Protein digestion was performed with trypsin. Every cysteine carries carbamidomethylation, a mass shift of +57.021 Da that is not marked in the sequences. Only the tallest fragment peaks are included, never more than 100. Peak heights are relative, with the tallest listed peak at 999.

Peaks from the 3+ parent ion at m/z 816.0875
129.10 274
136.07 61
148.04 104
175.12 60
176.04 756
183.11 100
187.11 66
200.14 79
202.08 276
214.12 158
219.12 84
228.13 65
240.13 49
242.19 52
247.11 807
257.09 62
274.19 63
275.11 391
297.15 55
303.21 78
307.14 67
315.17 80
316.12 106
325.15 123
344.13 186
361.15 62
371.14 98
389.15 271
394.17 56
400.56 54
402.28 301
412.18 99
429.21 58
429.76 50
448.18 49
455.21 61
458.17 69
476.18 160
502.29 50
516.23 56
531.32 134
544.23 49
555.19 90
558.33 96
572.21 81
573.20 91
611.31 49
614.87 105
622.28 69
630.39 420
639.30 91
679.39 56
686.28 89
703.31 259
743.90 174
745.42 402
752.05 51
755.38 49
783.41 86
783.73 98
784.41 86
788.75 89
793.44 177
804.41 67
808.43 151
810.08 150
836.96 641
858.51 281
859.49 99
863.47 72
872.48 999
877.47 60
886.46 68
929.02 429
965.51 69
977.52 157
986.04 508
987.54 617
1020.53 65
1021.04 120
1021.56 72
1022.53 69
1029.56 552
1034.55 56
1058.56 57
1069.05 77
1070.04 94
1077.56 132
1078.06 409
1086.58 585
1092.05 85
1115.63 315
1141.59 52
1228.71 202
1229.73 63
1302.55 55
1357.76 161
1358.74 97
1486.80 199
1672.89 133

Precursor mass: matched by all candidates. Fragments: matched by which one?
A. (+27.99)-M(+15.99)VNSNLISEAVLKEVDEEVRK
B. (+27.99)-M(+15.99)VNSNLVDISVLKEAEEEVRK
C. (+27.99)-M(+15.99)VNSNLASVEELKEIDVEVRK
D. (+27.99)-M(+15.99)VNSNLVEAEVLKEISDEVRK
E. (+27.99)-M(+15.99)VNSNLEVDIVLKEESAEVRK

C fits best. How many b and y ions match? 13 for A, 13 for B, 29 for C, 13 for D and 13 for E.

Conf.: 0.85
Annotated peaks: 129.10 is y1-H2O, 148.04 is a1, 176.04 is b1, 187.11 is internal SV, 200.14 is internal NL-CO, 202.08 is internal NS, 214.12 is internal VN, 228.13 is internal NL, 242.19 is internal LK, 247.11 is a2, 257.09 is b2-H2O, 275.11 is b2, 297.15 is internal SNL-H2O, 303.21 is y2, 315.17 is internal SNL, 316.12 is internal NSN, 325.15 is b3-CH4SO, 361.15 is a3, 371.14 is b3-H2O, 389.15 is b3, 402.28 is y3, 412.18 is b4-CH4SO, 429.21 is internal NSNL, 429.76 is y7²⁺, 448.18 is a4, 458.17 is b4-H2O, 476.18 is b4, 531.32 is y4, 558.33 is y9²⁺, 572.21 is b5-H2O, 573.20 is b5-NH3, 614.87 is y10²⁺, 630.39 is y5, 639.30 is b6-CH4SO, 679.39 is y11²⁺, 686.28 is b6-NH3, 703.31 is b6, 743.90 is y12²⁺, 745.42 is y6, 793.44 is y13²⁺, 810.08 is p-H2O³⁺, 836.96 is y14²⁺, 858.51 is y7, 863.47 is y15-H2O²⁺, 872.48 is y15²⁺, 929.02 is y16²⁺, 977.52 is y17-NH3²⁺, 986.04 is y17²⁺, 987.54 is y8, 1021.04 is y18-NH3²⁺, 1029.56 is y18²⁺, 1077.56 is y19-H2O²⁺, 1078.06 is y19-NH3²⁺, 1086.58 is y19²⁺, 1115.63 is y9, 1228.71 is y10, 1229.73 is y10 iso1, 1357.76 is y11, 1486.80 is y12, 1672.89 is y14